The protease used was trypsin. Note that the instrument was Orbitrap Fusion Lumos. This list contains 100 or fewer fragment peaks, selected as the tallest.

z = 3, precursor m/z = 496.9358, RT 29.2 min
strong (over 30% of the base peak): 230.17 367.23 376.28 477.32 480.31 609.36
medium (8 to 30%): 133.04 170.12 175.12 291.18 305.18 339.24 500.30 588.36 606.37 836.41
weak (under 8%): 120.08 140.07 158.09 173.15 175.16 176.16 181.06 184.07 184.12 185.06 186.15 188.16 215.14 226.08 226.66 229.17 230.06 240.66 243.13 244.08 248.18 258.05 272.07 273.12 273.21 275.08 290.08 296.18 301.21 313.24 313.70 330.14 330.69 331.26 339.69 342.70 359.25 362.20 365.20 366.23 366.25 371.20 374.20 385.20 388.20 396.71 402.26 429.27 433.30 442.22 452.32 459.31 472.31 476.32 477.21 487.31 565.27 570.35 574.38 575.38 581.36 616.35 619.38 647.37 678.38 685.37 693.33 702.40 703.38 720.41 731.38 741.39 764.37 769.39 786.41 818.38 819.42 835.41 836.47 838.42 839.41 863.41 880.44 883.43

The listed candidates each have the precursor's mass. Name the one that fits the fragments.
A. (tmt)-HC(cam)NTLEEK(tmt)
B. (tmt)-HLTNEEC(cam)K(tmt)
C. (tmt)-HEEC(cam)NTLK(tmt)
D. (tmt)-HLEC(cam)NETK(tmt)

(D)
How many b and y ions does each candidate match? 3 for A, 7 for B, 3 for C and 15 for D.

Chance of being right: 99%
Fragment annotation: 376.28 -> y_1; 477.32 -> y_2; 606.37 -> y_3; 720.41 -> y_4; 880.44 -> y_5; 367.23 -> b_1; 184.12 -> b_1^2+; 480.31 -> b_2; 240.66 -> b_2^2+; 609.36 -> b_3; 305.18 -> b_3^2+; 769.39 -> b_4; 385.20 -> b_4^2+; 883.43 -> b_5; 442.22 -> b_5^2+; 359.25 -> y_1-NH3; 459.31 -> y_2-H2O; 588.36 -> y_3-H2O; 702.40 -> y_4-H2O; 703.38 -> y_4-NH3; 863.41 -> y_5-NH3; 296.18 -> b_3-H2O^2+; 339.24 -> a_1; 452.32 -> a_2; 581.36 -> a_3; 741.39 -> a_4; 215.14 -> internal LE-CO; 243.13 -> internal LE; 272.07 -> internal EC(cam)-H2O; 275.08 -> internal C(cam)N; 290.08 -> internal EC(cam); 133.04 -> imm. C(cam); 230.17 -> intact tag